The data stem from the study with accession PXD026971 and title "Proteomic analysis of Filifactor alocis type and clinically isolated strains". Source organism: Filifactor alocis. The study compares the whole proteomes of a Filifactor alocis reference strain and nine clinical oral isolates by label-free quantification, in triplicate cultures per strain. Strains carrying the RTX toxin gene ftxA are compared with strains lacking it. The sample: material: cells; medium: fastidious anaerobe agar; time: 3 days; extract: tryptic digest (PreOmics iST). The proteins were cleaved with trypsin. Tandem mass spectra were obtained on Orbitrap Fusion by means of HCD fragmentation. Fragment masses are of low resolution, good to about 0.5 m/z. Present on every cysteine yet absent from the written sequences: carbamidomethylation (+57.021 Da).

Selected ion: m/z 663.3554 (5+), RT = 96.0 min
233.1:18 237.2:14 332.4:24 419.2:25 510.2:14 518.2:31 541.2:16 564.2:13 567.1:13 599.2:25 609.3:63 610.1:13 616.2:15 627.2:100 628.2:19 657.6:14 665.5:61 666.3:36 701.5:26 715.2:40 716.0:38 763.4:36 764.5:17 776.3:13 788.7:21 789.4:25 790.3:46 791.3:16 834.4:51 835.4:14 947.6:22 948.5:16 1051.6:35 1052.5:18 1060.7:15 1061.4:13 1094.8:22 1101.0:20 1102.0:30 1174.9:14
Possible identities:
* VHGFDAYPTVQDIPHDVDLVFIAVPAHIVK (probable, 90%)
Modifications: none | Elemental formula: C156H234N38O42 | Mass error: +1.9 ppm | Protein: CoA binding domain protein (HMPREF0389_00226, D6GRM0) | Residues: 62-91 | Species: Filifactor alocis
Interpreted peaks:
b6: 627.2
y8: 834.4
b7: 790.3
y7: 763.4
b19-18(2+): 1051.6
b21(3+): 789.4
a6 or b11-18(2+): 599.2
y9: 947.6
b20-18(2+): 1101.0
b6 M+1: 628.2
y7 M+1: 764.5
b7 M+1: 791.3
y9 M+1: 948.5
b19(2+): 1060.7
y8 M+1: 835.4
b2: 237.2